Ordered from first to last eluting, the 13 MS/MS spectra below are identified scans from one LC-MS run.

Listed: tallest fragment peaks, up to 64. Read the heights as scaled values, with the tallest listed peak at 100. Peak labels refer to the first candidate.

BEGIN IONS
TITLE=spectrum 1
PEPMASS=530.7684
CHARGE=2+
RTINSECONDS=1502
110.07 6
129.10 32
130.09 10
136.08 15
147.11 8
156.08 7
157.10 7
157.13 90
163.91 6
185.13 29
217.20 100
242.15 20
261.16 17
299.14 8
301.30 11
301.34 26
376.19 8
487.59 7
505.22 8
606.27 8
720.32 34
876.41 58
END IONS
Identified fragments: y1 +K = 147.11, y2 +N = 261.16, y3 +D = 376.19, y4 +E = 505.22, y5 +T = 606.27, y6 +N = 720.32, y8 +GV = 876.41, b2 +AL = 185.13, b3 +G = 242.15, y1-H2O = 129.10, y1-NH3 = 130.09, a2 = 157.13, GV internal = 157.10
Match: ALGVNTEDNK
ID confidence: 99%

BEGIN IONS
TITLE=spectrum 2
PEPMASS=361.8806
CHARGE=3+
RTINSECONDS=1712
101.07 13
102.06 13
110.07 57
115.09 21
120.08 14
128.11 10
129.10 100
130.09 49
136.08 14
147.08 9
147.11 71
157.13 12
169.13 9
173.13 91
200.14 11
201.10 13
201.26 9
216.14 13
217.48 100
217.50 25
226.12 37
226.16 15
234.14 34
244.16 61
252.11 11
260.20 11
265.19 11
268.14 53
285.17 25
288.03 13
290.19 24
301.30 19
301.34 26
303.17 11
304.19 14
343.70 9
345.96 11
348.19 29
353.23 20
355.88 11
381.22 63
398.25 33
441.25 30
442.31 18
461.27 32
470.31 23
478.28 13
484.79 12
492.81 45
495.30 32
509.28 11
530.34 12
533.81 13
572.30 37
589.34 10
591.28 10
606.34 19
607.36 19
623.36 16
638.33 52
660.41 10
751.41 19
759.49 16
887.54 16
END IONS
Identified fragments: y1 +K = 147.11, y2 +S = 234.14, y3 +N = 348.19, y4 +L = 461.27, b2 +QR = 285.17, b3 +L = 398.25, b4 +P = 495.30, b5 +Q = 623.36, y1-H2O = 129.10, y1-NH3 = 130.09, y2-H2O = 216.14, y5-NH3 = 572.30, b2-NH3 = 268.14, b3-NH3 = 381.22, b5-NH3 = 606.34, a1 = 101.07, precursor-H2O³⁺ = 355.88
Match: QRLPQLNSK
ID confidence: 99%

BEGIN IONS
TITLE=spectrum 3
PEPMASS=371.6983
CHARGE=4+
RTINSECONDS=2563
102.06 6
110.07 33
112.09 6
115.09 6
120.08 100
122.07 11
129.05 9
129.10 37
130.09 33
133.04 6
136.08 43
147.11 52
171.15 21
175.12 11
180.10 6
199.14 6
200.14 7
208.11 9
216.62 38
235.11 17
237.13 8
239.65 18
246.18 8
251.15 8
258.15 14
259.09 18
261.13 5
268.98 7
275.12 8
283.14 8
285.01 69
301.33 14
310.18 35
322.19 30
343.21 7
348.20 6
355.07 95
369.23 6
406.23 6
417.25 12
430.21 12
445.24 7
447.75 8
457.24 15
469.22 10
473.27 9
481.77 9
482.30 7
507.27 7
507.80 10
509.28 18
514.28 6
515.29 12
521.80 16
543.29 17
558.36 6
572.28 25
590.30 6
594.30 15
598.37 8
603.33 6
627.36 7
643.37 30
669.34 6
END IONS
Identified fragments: y1 +K = 147.11, y2 +Y = 310.18, y3 +F = 457.24, y4 +D = 572.28, b2 +VV = 199.14, b4 +HH = 473.27, b4²⁺ = 237.13, b6 +LG = 643.37, b6²⁺ = 322.19, b8²⁺ +PA = 406.23, b10²⁺ +TD = 514.28, b12²⁺ +FY = 669.34, y1-H2O = 129.10, y1-NH3 = 130.09, b9-H2O²⁺ = 447.75, a2 = 171.15, HL internal = 251.15, HH internal = 275.12, H immonium = 110.07, F immonium = 120.08, Y immonium = 136.08
Match: VVHHLGPATDFYK
ID confidence: 99%

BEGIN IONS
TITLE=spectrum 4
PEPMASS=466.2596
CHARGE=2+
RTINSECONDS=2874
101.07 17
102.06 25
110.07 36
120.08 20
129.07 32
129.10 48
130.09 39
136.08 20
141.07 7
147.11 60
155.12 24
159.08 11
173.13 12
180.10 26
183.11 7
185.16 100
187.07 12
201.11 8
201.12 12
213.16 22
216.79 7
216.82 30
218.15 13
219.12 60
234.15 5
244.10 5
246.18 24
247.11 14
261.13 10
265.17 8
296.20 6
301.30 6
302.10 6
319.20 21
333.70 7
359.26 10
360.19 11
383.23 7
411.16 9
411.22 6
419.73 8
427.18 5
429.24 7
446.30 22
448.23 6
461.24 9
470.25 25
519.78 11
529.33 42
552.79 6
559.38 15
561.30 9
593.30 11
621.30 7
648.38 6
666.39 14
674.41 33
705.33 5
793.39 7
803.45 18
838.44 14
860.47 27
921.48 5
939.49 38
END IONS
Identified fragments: y1 +K = 147.11, y2 +V = 246.18, y3 +I = 359.26, y4 +S = 446.30, y5 +L = 559.38, y6 +D = 674.41, y7 +E = 803.45, y8 +G = 860.47, b2 +AG = 129.07, y1-H2O = 129.10, y1-NH3 = 130.09, a2 = 101.07, GED internal = 302.10, E immonium = 102.06
Match: AGEDLSIVK
ID confidence: 99%
Likely interfering peptide: VIM[Oxidation]VTGDHPITAK [z=3] - b2 = 213.16, y2 = 218.15, y3 = 319.20, b3 = 360.19, y5 = 529.33, y6 = 666.39, y8 = 838.44, y9 = 939.49

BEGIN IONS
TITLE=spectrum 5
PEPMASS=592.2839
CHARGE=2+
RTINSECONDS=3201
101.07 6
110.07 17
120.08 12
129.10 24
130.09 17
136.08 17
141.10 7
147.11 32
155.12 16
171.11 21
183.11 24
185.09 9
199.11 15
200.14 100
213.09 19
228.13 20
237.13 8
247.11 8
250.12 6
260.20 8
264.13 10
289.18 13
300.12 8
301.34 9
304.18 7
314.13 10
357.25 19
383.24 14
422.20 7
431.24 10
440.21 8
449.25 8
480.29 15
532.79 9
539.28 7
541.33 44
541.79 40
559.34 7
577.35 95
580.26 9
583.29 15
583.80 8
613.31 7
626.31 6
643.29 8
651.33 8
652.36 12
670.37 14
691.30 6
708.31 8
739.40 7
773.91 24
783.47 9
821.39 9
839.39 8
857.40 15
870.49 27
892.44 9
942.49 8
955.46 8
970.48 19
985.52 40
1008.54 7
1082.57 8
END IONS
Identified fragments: y1 +K = 147.11, y2 +C = 250.12, y5 +CVQ = 580.26, y6 +Q = 708.31, y8 +AL = 892.44, y1-H2O = 129.10, y1-NH3 = 130.09, a1 = 101.07, a2 = 264.13, Y immonium = 136.08
Match: QYALQCVQCK
ID confidence: 90%
Likely interfering peptide: NLPPSGTVSSSGIPPHVK [z=3] - b2 = 228.13, y3 = 383.24, y4 = 480.29, y5 = 577.35, y10 = 1008.54

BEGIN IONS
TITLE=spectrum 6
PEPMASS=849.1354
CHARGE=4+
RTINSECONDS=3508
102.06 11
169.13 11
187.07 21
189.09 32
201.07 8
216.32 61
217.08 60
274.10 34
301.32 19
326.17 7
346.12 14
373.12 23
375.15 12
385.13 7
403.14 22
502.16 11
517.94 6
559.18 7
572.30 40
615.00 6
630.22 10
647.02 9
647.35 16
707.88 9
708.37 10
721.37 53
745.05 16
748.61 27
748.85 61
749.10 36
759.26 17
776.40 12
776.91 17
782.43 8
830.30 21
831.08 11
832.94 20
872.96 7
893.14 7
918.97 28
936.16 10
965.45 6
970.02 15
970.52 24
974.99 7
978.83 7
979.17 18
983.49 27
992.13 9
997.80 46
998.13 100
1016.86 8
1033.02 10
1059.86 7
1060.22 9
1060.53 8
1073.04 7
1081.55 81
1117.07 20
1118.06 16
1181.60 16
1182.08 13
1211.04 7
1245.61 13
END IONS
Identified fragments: y6 = 572.30, y8 +PL = 782.43, y14²⁺ = 707.88, y15²⁺ +H = 776.40, y15³⁺ = 517.94, y16²⁺ +I = 832.94, y18²⁺ +GD = 918.97, y19²⁺ +E = 983.49, y20²⁺ +V = 1033.02, y21²⁺ +P = 1081.55, y21³⁺ = 721.37, y22²⁺ +A = 1117.07, y22³⁺ = 745.05, y23²⁺ +E = 1181.60, y25²⁺ +GA = 1245.61, y29³⁺ = 965.45, y30³⁺ +P = 997.80, b2 +SE = 217.08, b3 +G = 274.10, b4 +E = 403.14, y19-NH3²⁺ = 974.99, y21-NH3²⁺ = 1073.04, b4-H2O = 385.13, a2 = 189.09, a4 = 375.15, EG internal = 187.07, PC internal = 201.07, PVE internal = 326.17, PCGD internal = 373.12, PCGDE internal = 502.16, PCGDEG internal = 559.18, E immonium = 102.06, y14²⁺ isotope = 708.37, y15²⁺ isotope = 776.91, y30³⁺ isotope = 998.13
Match: SEGEPCGDEGAEAPVEGDIHYQRGGAPLPPSGSK
ID confidence: 90%

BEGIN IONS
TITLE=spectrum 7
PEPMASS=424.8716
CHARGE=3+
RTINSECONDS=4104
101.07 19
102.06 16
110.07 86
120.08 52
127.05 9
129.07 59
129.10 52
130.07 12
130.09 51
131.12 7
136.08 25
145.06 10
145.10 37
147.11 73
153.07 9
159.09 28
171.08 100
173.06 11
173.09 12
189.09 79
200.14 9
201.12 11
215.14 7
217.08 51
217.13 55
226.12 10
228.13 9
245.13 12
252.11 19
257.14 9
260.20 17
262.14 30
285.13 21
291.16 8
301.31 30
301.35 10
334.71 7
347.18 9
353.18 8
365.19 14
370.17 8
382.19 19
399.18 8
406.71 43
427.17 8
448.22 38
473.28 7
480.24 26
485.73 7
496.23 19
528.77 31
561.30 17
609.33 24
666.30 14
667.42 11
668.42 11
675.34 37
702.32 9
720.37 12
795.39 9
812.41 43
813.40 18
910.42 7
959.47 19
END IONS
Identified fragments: y1 +K = 147.11, y2 +D = 262.14, y3 +W = 448.22, y4 +I = 561.30, y5 +N = 675.34, y6 +H = 812.41, y6²⁺ = 406.71, y7 +F = 959.47, y7²⁺ = 480.24, y8²⁺ +P = 528.77, b2 +TD = 217.08, y1-H2O = 129.10, y1-NH3 = 130.09, y6-NH3 = 795.39, a2 = 189.09, NI-CO internal = 200.14, PF-CO internal = 217.13, NI internal = 228.13, PF internal = 245.13, HN internal = 252.11, FH-CO internal = 257.14, FH internal = 285.13, HNI internal = 365.19, PFH internal = 382.19, FHN internal = 399.18, PFHN internal = 496.23, H immonium = 110.07, F immonium = 120.08, W immonium = 159.09
Match: TDPFHNIWDK
ID confidence: 99%

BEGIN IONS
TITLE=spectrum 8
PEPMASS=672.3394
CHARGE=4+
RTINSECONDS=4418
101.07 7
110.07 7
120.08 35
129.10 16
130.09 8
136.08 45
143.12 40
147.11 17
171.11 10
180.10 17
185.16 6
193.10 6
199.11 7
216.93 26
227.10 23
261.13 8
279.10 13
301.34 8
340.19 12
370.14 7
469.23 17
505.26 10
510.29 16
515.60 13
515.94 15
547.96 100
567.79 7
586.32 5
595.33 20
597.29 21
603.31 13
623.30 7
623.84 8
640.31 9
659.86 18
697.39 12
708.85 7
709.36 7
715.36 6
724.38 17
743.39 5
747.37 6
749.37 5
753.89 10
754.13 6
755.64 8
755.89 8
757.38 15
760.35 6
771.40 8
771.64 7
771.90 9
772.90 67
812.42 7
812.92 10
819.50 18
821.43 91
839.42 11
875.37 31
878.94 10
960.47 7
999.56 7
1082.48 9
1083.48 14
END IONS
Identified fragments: y1 +K = 147.11, y10²⁺ = 567.79, y11²⁺ +A = 603.31, y12²⁺ +L = 659.86, y13²⁺ +E = 724.38, y14²⁺ +P = 772.90, y14³⁺ = 515.60, y15²⁺ +P = 821.43, y15³⁺ = 547.96, y16²⁺ +D = 878.94, y17²⁺ +Y = 960.47, y22³⁺ = 839.42, b2 +GI = 171.11, y1-H2O = 129.10, y1-NH3 = 130.09, y15-NH3²⁺ = 812.92, a2 = 143.12, PE-CO internal = 199.11, PE internal = 227.10, YD internal = 279.10, IPE internal = 340.19, PELE internal = 469.23, PELEQ internal = 597.29, PPELAD internal = 623.30, PELEQY internal = 760.35, Q immonium = 101.07, Y immonium = 136.08, y14³⁺ isotope = 515.94
Match: GIPELEQYDPPELADSSSRAVREK
ID confidence: 90%

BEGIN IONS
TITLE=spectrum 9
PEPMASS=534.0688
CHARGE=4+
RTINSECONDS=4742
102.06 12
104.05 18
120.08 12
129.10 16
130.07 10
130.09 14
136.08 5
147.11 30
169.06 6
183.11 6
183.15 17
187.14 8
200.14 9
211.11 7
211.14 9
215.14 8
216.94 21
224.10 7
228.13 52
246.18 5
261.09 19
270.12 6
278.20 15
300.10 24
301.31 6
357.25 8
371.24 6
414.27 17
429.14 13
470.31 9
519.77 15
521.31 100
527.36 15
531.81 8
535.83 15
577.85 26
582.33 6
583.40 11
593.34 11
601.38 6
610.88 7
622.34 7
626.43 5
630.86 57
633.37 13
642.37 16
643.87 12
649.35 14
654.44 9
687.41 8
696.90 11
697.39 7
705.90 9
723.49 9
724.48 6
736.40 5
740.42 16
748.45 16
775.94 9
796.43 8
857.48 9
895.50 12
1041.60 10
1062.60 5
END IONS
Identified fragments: y1 +K = 147.11, y3 +PL = 357.25, y4 +G = 414.27, y5 +I = 527.36, y6 +V = 626.43, y7 +P = 723.49, y11²⁺ = 610.88, y13²⁺ +GD = 696.90, y14²⁺ +S = 740.42, y15²⁺ +A = 775.94, b2 +TL = 215.14, b3 +R = 371.24, b4 +V = 470.31, b5 +L = 583.40, b6 +A = 654.44, b12²⁺ = 649.35, b13²⁺ +I = 705.90, y1-H2O = 129.10, y1-NH3 = 130.09, b9-H2O = 895.50, a2 = 187.14
Match: TLRVLASGDNNRIPVIGPLK
ID confidence: 99%

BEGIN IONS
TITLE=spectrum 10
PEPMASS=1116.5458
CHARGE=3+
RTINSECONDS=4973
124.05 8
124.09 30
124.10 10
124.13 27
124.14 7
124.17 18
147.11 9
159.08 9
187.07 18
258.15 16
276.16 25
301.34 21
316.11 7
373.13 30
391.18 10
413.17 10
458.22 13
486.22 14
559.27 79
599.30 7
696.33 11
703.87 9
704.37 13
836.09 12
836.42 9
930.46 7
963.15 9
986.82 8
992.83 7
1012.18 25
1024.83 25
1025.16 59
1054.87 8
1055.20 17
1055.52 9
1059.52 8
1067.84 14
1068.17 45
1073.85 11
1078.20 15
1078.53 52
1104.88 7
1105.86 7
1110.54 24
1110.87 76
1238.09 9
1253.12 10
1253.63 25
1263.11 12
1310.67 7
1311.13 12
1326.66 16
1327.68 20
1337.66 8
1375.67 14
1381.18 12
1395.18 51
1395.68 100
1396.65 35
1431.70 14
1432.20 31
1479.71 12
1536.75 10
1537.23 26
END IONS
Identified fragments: y1 +K = 147.11, y2 +E = 276.16, y3 +D = 391.18, y5 +PA = 559.27, y6 +H = 696.33, y12²⁺ = 703.87, y22²⁺ = 1253.12, y23²⁺ +D = 1310.67, y25²⁺ +LE = 1431.70, y29³⁺ = 1078.20, b2 +DA = 187.07, b3 +E = 316.11, b4 +G = 373.13, b5 +I = 486.22, b6 +L = 599.30, b24²⁺ = 1326.66, b25²⁺ +H = 1395.18, b28²⁺ +PAD = 1536.75, y2-H2O = 258.15, y26-NH3²⁺ = 1479.71, b23-H2O²⁺ = 1253.63, a2 = 159.08, a5 = 458.22, precursor-H2O³⁺ = 1110.54, precursor-NH3³⁺ = 1110.87, PADE internal = 413.17, y12²⁺ isotope = 704.37, y29³⁺ isotope = 1078.53, b25²⁺ isotope = 1395.68, y25²⁺ isotope = 1432.20
Match: DAEGILEDLQSYRGAGHEIREAIQHPADEK
ID confidence: 90%

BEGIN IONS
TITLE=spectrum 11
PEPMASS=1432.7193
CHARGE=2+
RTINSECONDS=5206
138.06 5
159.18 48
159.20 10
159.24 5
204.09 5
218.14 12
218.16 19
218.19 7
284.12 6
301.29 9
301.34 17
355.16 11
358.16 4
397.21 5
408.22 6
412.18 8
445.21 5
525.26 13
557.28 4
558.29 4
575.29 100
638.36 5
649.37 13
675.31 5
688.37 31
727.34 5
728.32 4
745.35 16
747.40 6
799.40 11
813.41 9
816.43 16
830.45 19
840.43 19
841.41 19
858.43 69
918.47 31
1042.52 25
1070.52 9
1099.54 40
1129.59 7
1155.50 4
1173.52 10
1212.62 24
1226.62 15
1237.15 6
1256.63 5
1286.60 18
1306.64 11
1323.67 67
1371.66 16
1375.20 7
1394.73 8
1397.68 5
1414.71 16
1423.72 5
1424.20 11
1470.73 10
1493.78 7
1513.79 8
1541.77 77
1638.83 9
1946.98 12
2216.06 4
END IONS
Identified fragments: y3 +FNK = 408.22, y5 +QI = 649.37, y8 +PGD = 918.47, y10 +PN = 1129.59, y11 +P = 1226.62, y12 +P = 1323.67, y13 +A = 1394.73, y14 +V = 1493.78, y14²⁺ = 747.40, y25²⁺ = 1375.20, b11 = 1256.63, b12 +D = 1371.66, b13 +V = 1470.73, b14 +A = 1541.77, b15 +P = 1638.83, b18 +PPN = 1946.98, b21 +PGD = 2216.06, y12-NH3 = 1306.64, b20-NH3²⁺ = 1042.52, b21-H2O²⁺ = 1099.54, a14 = 1513.79, precursor-H2O²⁺ = 1423.72, precursor-NH3²⁺ = 1424.20
Match: DYNPLLARQGQDVAPPPNPGDQIFNK
ID confidence: 90%

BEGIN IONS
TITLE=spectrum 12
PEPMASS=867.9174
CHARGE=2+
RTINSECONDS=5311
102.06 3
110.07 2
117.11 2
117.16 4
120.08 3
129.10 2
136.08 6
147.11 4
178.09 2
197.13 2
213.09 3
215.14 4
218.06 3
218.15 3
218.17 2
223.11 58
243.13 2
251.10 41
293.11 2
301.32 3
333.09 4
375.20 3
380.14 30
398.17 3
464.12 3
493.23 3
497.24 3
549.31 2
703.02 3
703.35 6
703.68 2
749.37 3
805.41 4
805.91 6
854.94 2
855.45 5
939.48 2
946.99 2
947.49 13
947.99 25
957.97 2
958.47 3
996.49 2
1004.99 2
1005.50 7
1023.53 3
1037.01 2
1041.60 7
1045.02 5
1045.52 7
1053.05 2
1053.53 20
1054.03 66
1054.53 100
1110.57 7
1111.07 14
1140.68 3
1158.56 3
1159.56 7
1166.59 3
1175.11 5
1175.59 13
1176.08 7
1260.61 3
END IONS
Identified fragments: y1 +K = 147.11, y10 = 1041.60, y11 +V = 1140.68, b2 +NC = 218.06, b3 +D = 333.09, b4 +M = 464.12, y1-H2O = 129.10
Match: NCDMMVGNQALIQGLK
ID confidence: 90%

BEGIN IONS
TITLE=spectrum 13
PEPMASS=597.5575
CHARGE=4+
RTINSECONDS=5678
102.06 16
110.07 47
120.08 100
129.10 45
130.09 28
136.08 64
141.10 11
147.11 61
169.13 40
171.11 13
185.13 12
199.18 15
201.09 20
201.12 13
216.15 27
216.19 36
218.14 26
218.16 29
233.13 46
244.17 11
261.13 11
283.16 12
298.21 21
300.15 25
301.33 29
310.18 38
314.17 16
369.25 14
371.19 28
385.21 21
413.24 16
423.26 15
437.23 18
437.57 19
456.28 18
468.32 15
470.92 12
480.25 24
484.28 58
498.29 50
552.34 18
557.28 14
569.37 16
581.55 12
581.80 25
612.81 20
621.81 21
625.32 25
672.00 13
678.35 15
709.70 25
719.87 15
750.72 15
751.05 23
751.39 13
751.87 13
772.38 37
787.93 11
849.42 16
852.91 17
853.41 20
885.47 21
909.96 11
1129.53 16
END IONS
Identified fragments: y1 +K = 147.11, y2 +Y = 310.18, y3 +I = 423.26, y5 +SD = 625.32, y6 +F = 772.38, y7 +L = 885.47, y9 +DE = 1129.53, y16³⁺ = 672.00, y17³⁺ +I = 709.70, b2 +M[Oxidation]I = 261.13, b12²⁺ = 751.87, y1-H2O = 129.10, y1-NH3 = 130.09, b11-H2O²⁺ = 678.35, a2 = 233.13, precursor-CH4SO⁴⁺ = 581.55, E immonium = 102.06, H immonium = 110.07, F immonium = 120.08, Y immonium = 136.08, precursor-CH4SO⁴⁺ isotope = 581.80
Match: M[Oxidation]IIYRDLISHDELFSDIYK
ID confidence: 90%

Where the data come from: The sample under study is from Mus musculus. Recorded for this sample: strain: C57BL/10J; extract: SDS lysate, MED FASP LysC and trypsin digest. Peptides were produced with trypsin as the protease. The spectra come from Q Exactive HF, and fragmentation was by HCD.